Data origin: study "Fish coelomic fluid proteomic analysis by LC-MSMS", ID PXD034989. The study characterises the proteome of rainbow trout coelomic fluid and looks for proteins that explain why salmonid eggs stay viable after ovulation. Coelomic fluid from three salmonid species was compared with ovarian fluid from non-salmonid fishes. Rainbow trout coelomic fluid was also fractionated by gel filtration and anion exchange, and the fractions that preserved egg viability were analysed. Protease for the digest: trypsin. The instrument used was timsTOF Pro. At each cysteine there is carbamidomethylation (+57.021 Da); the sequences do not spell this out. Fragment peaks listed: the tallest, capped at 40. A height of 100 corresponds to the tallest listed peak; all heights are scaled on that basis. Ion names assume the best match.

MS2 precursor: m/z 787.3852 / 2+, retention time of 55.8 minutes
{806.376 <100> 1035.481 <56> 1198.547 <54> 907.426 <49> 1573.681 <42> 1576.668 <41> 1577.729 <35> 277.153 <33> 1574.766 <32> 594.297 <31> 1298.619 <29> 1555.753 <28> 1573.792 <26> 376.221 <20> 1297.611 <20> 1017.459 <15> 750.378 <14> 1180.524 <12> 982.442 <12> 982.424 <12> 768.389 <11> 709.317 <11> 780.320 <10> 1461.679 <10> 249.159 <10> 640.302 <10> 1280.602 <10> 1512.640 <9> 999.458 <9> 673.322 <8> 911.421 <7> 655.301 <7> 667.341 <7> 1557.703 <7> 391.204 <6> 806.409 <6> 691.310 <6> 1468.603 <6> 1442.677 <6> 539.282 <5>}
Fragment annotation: y5 (594.30), y6 (709.32), y7 (806.38), y8 (907.43), y9 (1035.48), y10 (1198.55), y11 (1297.61), b2 (277.15), b3 (376.22), b4 (539.28), b5 (667.34), b6 (768.39), y6-H2O (691.31), y10-H2O (1180.52), y11-H2O^2+ (640.30), b6-H2O (750.38), a2 (249.16), y11 isotope (1298.62)
Plausible peptides: {"IYVYQTPDFGNTR": "99%"}
Formula: C72H104N18O22
Precursor mass error: -0.9 ppm
Share of listed intensity explained: 58%
Measured neutral mass: 1572.756 Da